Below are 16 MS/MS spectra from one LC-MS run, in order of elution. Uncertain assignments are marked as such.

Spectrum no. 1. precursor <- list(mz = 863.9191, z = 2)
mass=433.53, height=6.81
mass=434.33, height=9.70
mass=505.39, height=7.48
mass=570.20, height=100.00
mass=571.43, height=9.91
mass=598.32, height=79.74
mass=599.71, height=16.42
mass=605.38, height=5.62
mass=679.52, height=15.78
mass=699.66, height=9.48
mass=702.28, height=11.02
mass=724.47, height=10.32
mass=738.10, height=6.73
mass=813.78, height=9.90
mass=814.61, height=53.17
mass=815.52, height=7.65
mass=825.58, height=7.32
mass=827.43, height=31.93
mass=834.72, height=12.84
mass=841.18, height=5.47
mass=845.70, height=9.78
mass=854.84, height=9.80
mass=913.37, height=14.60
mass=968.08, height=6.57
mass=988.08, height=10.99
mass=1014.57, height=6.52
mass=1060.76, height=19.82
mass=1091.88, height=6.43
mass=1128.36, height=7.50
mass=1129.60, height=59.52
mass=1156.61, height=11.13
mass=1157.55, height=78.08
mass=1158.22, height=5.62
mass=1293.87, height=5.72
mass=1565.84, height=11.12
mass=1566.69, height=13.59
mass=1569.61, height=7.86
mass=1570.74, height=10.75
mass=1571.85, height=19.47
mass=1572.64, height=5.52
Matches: {"(tmtpro)-EHQDSLDPNS(fo)PR": "75%", "(tmtpro)-EHQDS(fo)LDPNSPR": "10%"}
Positional isomers that this scan does not fully resolve.
Fragment ions, taking the likeliest candidate:
ion	m/z
y5	598.32
y8	913.37
y10	1156.61
b1	434.33
b2	571.43
b4	814.61
b6	1014.57
b7	1129.60
p-18^2	854.84
b4 iso1	815.52

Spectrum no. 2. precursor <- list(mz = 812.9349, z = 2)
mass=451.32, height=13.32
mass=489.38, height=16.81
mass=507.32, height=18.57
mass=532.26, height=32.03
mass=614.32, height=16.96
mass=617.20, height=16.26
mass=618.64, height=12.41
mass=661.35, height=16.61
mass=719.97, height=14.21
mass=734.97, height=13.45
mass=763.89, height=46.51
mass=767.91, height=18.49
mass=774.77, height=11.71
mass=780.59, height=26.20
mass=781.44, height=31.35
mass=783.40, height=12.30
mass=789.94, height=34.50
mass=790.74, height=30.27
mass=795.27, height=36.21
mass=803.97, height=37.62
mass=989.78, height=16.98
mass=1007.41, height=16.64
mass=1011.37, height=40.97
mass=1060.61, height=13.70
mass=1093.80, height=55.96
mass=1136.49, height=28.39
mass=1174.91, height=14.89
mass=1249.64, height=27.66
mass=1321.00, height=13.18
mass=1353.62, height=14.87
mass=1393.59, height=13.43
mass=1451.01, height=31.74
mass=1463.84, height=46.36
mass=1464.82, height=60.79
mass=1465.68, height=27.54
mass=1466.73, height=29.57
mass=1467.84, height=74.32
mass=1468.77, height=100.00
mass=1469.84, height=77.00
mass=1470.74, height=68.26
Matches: {"(tmtpro)-ALQTT(fo)YGTNAPR": "15%", "(tmtpro)-ALQT(fo)TYGTNAPR": "15%", "(tmtpro)-ALQTTYGT(fo)NAPR": "10%"}
Positional isomers that this scan does not fully resolve.
Fragment ions, taking the likeliest candidate:
ion	m/z
y10	1136.49
y11	1249.64
b2	489.38
b3	617.20
b10	1353.62
b11	1451.01
p-18^2	803.97

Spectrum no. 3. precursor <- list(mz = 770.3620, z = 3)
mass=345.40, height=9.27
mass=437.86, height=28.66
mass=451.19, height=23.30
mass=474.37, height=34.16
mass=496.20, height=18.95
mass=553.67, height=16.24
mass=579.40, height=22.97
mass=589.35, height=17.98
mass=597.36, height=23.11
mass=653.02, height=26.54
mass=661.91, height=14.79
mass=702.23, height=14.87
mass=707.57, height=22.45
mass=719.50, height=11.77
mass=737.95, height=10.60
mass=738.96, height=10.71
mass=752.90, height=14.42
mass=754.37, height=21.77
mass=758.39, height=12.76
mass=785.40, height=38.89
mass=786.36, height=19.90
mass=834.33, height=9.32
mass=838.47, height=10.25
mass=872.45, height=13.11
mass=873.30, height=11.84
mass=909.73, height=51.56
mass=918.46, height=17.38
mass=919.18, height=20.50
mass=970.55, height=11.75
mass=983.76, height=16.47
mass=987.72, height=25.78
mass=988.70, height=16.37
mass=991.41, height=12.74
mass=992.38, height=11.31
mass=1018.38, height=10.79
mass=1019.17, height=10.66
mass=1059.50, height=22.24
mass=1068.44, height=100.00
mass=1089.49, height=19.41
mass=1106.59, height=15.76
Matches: {"(tmtpro)-DEQGS(fo)AADSEDSPTIEAVR": "35%"}
Fragment ions:
ion	m/z
y3	345.40
y4	474.37
y7	785.40
y8	872.45
y9	987.72
b7	991.41
b8	1106.59
b9^2	597.36
b10^2	661.91
b11^2	719.50
b15^2	918.46
b17^2	1018.38
b18^2	1068.44
b8-17	1089.49
b10-18^2	653.02
b15-18^2	909.73
y7 iso1	786.36
y9 iso1	988.70

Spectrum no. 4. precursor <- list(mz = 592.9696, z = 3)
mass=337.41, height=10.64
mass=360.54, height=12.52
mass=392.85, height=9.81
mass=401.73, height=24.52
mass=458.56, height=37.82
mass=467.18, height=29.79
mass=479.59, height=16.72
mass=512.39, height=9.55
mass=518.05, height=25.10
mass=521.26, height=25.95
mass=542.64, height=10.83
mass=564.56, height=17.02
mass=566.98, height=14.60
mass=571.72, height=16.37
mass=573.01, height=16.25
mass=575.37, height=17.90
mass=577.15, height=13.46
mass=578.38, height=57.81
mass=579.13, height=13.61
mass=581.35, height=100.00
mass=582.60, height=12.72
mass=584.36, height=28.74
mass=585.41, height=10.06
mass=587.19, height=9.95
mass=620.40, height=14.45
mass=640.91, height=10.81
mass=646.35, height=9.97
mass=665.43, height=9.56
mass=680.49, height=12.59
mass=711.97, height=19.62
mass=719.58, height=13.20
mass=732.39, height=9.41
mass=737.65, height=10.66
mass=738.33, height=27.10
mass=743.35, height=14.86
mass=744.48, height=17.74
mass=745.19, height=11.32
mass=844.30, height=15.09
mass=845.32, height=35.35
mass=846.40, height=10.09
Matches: {"(tmtpro)-TDPTTLTD(-h2o)DEINR": "20%", "(tmtpro)-TDPTTLTDD(-h2o)EINR": "5%"}
Positional isomers that this scan does not fully resolve.
Fragment ions, taking the likeliest candidate:
ion	m/z
y5	646.35
y6	743.35
y7	844.30
y8^2	479.59
b2	521.26
b4	719.58
b6^2	467.18
b7^2	518.05
b11^2	745.19
b6-18^2	458.56
p-18^3	587.19

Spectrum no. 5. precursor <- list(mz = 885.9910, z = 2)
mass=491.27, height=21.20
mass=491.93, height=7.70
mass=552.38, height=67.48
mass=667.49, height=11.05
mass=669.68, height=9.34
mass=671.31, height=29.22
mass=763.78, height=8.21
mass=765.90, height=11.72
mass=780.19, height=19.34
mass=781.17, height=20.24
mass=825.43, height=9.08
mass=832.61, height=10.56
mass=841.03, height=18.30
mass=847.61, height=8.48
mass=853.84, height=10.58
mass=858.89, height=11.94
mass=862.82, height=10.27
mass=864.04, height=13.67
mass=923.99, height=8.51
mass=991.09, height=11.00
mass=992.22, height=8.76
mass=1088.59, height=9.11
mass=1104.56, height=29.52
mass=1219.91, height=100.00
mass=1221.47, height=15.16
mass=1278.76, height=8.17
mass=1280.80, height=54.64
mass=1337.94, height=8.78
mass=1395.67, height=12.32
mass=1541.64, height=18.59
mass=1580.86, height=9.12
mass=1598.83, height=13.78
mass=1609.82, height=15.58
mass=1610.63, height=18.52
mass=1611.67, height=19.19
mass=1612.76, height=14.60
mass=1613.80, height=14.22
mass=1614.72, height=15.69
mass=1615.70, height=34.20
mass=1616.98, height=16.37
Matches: {"(tmtpro)-ADGS(fo)TQVIDTK(tmtpro)": "45%", "(tmtpro)-ADGST(fo)QVIDTK(tmtpro)": "35%"}
Positional isomers that this scan does not fully resolve.
Fragment ions, taking the likeliest candidate:
ion	m/z
y2	552.38
y3	667.49
y9	1280.80
y10	1395.67
b2	491.27
b8	1104.56
b9	1219.91

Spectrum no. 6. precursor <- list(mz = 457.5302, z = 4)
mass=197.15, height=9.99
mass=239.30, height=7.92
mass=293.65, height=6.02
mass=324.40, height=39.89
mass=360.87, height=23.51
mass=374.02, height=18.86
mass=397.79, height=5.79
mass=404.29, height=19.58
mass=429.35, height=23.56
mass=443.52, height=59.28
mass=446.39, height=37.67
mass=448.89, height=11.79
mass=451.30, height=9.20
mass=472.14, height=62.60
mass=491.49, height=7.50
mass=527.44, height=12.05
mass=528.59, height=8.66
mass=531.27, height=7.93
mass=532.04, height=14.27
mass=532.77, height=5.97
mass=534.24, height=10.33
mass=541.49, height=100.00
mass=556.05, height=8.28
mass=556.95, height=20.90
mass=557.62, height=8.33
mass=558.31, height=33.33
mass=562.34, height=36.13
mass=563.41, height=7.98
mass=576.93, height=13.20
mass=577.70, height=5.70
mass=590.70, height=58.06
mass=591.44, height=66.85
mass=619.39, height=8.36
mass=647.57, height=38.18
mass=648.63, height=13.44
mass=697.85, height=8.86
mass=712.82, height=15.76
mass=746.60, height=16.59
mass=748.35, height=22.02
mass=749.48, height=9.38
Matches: {"(tmtpro)-VSQEHPVVLT(-h2o)K(tmtpro)": "90%"}
Calculated mass: 1826.0911 Da
From protein: Carbamoyl-phosphate synthase [ammonia], mitochondrial (Cps1, Q8C196)
Organism: Mus musculus
Fragment ions:
ion	m/z
y1	451.30
y2	534.24
y3^2	324.40
y4	746.60
y4^2	374.02
y6^2	472.14
y7^3	360.87
y9^3	446.39
y10^2	712.82
b1	404.29
b2	491.49
b3	619.39
b4	748.35
b5^2	443.52
b7^2	541.49
b8^2	590.70
y7-18^2	531.27
y3 or b9^2	647.57
b4 iso1	749.48

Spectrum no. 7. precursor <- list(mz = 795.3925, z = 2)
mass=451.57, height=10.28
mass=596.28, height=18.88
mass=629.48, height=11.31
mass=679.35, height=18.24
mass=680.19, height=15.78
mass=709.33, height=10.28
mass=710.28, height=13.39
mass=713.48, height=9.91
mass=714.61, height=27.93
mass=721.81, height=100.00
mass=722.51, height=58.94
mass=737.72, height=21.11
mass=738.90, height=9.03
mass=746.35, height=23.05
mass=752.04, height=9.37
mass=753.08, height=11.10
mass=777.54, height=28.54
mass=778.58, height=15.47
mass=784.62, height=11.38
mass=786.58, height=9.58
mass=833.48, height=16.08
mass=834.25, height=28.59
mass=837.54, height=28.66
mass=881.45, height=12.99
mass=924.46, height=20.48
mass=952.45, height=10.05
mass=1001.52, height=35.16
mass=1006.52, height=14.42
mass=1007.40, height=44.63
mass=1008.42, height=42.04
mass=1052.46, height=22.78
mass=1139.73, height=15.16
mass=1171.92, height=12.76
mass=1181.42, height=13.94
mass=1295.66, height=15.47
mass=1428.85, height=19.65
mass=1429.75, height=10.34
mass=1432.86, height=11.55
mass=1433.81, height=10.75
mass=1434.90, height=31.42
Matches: {"(tmtpro)-YQLQSQENFE": "90%"}
Calculated mass: 1588.7694 Da
From protein: Fatty acid-binding protein, liver (Fabp1, P12710)
Organism: Mus musculus
Cleavage: one end was not made by the enzyme
Fragment ions:
ion	m/z
y6	753.08
y7	881.45
b2	596.28
b3	709.33
b4	837.54
b5	924.46
b6	1052.46
b7	1181.42
b8	1295.66
p-18^2	786.58

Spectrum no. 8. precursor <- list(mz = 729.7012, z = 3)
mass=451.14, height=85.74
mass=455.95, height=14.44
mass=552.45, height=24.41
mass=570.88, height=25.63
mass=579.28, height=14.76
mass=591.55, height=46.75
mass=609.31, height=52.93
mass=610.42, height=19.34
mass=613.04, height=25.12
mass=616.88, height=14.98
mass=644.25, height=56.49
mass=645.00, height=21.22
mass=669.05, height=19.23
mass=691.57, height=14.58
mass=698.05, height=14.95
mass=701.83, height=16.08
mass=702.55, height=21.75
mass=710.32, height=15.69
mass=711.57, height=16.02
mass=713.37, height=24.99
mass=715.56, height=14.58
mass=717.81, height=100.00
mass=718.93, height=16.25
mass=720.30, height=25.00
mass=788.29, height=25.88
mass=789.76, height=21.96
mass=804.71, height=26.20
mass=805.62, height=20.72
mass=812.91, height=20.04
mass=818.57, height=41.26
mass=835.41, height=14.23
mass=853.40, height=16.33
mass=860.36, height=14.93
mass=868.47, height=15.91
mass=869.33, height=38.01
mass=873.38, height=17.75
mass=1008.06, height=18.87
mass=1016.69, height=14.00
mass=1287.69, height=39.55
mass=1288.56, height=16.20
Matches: {"(tmtpro)-M(ox)GSQSVDDFYQGTK(tmtpro)": "90%"}
Calculated mass: 2186.0811 Da
From protein: Dihydropyrimidinase (Dpys, Q9EQF5)
Organism: Mus musculus
Cleavage: one end was not made by the enzyme
Fragment ions:
ion	m/z
y1	451.14
y2	552.45
y3	609.31
y13^2	868.47
b8^2	570.88
b9	1287.69
b9^2	644.25
b11^2	789.76
b12^2	818.57
b13^2	869.33
y3 iso1	610.42
b9 iso1	1288.56

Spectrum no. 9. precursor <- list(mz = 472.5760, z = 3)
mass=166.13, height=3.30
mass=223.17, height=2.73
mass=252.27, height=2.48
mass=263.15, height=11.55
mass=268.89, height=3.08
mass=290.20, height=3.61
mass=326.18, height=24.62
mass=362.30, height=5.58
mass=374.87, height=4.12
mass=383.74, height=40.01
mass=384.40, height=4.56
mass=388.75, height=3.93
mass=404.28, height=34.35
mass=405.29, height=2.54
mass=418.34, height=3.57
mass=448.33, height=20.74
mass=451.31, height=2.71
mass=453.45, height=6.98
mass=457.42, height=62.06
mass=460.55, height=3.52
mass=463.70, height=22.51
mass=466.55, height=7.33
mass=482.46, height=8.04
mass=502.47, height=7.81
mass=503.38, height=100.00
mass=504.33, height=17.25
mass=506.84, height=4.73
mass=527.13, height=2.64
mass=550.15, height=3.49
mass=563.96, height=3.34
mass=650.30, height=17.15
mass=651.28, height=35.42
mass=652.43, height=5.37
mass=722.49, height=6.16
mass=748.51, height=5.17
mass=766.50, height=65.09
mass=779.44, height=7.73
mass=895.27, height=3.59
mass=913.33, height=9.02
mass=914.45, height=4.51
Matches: {"(tmtpro)-VVFDDT(-h2o)YDR": "55%", "(tmtpro)-VVFDD(-h2o)TYDR": "25%"}
Positional isomers that this scan does not fully resolve.
From protein: Carbonic anhydrase 3 (Ca3, P16015)
Organism: Mus musculus
Fragment ions, taking the likeliest candidate:
ion	m/z
y2	290.20
y5	651.28
y5^2	326.18
y6	766.50
y7	913.33
y7^2	457.42
y8^2	506.84
b1	404.28
b2	503.38
b3	650.30
b6^2	482.46
b7^2	563.96
y7-18^2	448.33
b1 iso1	405.29
b2 iso1	504.33
y5 iso1	652.43
y7 iso1	914.45

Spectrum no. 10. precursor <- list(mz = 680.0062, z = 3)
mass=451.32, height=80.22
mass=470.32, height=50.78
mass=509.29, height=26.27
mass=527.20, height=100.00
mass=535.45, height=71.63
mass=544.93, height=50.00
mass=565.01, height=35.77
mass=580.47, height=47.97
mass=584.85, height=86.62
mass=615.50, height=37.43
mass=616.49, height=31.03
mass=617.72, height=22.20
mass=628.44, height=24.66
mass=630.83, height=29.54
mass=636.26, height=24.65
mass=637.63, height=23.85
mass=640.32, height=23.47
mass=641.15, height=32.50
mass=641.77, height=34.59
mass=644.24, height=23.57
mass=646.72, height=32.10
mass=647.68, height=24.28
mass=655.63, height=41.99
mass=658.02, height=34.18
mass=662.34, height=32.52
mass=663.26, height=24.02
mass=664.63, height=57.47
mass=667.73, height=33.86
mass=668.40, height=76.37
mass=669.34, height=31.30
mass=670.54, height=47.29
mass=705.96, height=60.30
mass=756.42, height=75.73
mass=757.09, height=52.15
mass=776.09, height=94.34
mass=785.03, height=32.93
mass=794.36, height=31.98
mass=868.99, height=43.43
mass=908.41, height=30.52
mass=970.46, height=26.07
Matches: {"(tmtpro)-DQGYSDVVLETGSVQH": "90%"}
Calculated mass: 2036.9976 Da
From protein: N-acetyltransferase family 8 member 2 (Nat8f2, Q8CHQ9)
Organism: Mus musculus
Cleavage: one end was not made by the enzyme
Fragment ions:
ion	m/z
y4	470.32
y5	527.20
y6	628.44
y12^2	636.26
b6	970.46
b8^2	584.85
b9^2	641.77
b10^2	705.96
b11^2	756.42
b12^2	785.03
y5-18	509.29

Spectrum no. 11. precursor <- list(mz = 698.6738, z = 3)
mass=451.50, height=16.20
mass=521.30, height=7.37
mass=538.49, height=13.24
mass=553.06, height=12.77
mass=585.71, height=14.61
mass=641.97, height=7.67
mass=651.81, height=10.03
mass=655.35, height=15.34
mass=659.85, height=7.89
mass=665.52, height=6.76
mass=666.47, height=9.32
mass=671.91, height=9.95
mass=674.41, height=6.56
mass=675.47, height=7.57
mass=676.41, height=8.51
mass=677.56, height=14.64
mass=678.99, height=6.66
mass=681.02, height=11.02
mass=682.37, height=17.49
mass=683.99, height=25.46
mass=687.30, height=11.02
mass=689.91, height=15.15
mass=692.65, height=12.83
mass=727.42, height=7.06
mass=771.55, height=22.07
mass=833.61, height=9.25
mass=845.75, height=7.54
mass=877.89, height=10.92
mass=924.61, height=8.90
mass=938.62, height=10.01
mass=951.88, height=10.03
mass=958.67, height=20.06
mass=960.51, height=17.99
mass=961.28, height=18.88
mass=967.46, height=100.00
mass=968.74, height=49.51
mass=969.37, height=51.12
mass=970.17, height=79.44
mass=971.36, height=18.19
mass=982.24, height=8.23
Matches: not identified

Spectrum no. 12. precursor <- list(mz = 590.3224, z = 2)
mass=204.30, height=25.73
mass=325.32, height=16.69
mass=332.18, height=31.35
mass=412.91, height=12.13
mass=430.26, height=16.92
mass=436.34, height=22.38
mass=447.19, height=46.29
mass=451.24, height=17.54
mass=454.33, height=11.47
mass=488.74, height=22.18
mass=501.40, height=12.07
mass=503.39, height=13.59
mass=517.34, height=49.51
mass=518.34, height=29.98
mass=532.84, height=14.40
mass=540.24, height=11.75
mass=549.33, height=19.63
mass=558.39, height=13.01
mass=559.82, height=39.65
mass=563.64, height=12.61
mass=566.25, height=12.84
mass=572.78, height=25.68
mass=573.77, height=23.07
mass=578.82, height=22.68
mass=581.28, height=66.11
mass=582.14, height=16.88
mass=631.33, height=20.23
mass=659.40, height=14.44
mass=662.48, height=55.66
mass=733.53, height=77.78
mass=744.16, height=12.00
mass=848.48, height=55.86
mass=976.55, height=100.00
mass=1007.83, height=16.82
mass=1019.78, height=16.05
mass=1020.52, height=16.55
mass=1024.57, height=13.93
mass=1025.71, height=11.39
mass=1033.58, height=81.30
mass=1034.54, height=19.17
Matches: {"(tmtpro)-MLLADQGQ": "99%"}
Calculated mass: 1178.6290 Da
Cleavage: one end was not made by the enzyme
Fragment ions:
ion	m/z
y3	332.18
y4	447.19
y6	631.33
b1	436.34
b2	549.33
b3	662.48
b4	733.53
b5	848.48
b6	976.55
b7	1033.58
p-18^2	581.28
b7 iso1	1034.54

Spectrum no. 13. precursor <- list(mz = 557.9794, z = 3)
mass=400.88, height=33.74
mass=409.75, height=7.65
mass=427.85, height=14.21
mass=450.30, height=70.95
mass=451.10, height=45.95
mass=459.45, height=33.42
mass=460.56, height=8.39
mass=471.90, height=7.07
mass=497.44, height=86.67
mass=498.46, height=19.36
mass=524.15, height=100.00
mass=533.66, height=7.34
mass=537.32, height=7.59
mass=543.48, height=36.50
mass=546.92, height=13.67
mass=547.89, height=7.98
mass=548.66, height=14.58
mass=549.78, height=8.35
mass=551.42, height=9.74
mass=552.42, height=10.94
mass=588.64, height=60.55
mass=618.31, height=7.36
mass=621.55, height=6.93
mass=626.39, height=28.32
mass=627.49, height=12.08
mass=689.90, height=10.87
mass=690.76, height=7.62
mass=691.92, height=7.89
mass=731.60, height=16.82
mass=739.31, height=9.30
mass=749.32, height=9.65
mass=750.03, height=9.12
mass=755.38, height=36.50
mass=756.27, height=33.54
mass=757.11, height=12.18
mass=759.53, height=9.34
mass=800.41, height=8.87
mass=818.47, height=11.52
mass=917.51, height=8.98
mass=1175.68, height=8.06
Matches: {"(tmtpro)-VS(fo)VISVEEPPQR": "85%"}
Calculated mass: 1670.9164 Da
From protein: Electron transfer flavoprotein subunit beta (Etfb, Q9DCW4)
Organism: Mus musculus
Fragment ions:
ion	m/z
y4	497.44
y5	626.39
y6	755.38
y7^2	427.85
b3	618.31
b4	731.60
b5	818.47
b5^2	409.75
b6	917.51
b6^2	459.45
b7^2	524.15
b8	1175.68
b8^2	588.64
b11^2	749.32
b5-18	800.41
b6-18^2	450.30
p-18^3	552.42
y4 iso1	498.46
y5 iso1	627.49

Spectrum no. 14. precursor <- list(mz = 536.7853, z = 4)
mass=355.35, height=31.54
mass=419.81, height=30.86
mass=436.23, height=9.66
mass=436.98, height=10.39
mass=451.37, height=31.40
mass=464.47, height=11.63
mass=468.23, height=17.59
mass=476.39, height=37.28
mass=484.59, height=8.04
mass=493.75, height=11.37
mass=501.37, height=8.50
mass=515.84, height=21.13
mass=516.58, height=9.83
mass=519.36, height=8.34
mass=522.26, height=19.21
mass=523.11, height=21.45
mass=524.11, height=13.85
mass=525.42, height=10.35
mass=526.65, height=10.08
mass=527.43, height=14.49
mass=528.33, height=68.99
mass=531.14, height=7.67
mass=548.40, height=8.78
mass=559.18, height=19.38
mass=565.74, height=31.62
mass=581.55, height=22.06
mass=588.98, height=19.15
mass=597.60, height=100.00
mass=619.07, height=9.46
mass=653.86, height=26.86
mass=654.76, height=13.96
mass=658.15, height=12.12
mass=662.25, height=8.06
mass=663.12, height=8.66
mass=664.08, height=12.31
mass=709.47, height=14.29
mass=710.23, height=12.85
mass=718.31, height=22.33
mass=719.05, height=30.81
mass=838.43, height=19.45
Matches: not identified

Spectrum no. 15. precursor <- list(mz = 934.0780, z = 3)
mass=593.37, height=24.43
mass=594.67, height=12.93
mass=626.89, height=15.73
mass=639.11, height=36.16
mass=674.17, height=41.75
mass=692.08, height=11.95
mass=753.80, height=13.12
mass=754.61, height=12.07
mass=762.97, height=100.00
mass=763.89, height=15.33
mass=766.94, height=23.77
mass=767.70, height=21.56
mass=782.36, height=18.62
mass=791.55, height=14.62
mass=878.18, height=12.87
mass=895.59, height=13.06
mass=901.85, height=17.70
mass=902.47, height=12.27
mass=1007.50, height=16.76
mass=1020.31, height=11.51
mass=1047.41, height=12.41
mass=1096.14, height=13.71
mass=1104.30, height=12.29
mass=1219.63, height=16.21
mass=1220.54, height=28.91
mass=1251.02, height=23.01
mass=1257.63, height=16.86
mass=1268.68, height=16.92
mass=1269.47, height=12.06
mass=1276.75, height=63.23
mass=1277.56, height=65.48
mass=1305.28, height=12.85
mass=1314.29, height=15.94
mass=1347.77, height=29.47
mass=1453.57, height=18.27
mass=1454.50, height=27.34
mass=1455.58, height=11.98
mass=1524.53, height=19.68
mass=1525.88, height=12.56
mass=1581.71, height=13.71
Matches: {"(tmtpro)-FVDEEDGGDGQAGPDEGEVDSCLR": "90%"}
Calculated mass: 2799.2102 Da
From protein: Actin-related protein 2/3 complex subunit 5 (Arpc5, Q9CPW4)
Organism: Mus musculus
Fragment ions:
ion	m/z
y5	593.37
y9	1007.50
y11	1219.63
y12	1276.75
y12^2	639.11
y13	1347.77
y13^2	674.17
y15^2	766.94
b9	1268.68
b11	1453.57
b12^2	762.97
b13	1581.71
b13^2	791.55

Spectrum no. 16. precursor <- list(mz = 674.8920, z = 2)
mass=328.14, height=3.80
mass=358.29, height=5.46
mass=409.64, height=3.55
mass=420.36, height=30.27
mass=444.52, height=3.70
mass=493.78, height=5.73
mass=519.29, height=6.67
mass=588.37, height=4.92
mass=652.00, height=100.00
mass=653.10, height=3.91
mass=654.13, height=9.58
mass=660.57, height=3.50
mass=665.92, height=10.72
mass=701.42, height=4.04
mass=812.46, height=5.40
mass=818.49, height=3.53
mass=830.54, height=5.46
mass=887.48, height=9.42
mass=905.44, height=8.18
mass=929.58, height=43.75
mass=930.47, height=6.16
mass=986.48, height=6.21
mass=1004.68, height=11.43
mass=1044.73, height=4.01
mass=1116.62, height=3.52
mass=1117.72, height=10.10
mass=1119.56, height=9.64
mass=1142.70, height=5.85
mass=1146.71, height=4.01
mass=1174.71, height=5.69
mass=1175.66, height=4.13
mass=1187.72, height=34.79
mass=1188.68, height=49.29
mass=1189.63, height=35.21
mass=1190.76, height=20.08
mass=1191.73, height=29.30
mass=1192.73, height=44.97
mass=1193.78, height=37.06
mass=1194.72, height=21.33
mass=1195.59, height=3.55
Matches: {"(tmtpro)-DVT(fo)LGSVLGR": "90%"}
Calculated mass: 1347.7683 Da
Fragment ions:
ion	m/z
y4	444.52
y6	588.37
y7	701.42
y8	830.54
y9	929.58
b1	420.36
b2	519.29
b5	818.49
b6	905.44
b7	1004.68
b8	1117.72
b9	1174.71
y8-18	812.46
b6-18	887.48
b7-18	986.48
a9	1146.71
p-18^2	665.92
y9 iso1	930.47
b9 iso1	1175.66

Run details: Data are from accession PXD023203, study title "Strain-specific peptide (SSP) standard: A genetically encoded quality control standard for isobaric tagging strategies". The specimen is from Mus musculus. Experimental condition: material: liver; mixed channels: liver from 8 mouse strains (129S1/SvImJ, A/J, C57BL/6J, CAST/EiJ, NOD/ShiLtJ, NZO/HlLtJ, PWK/PhJ, WSB/EiJ). The enzyme used for digestion was trypsin. For these measurements the instrument was Orbitrap Eclipse and fragmentation was done by CID. Fragment m/z values are accurate only to about 0.5.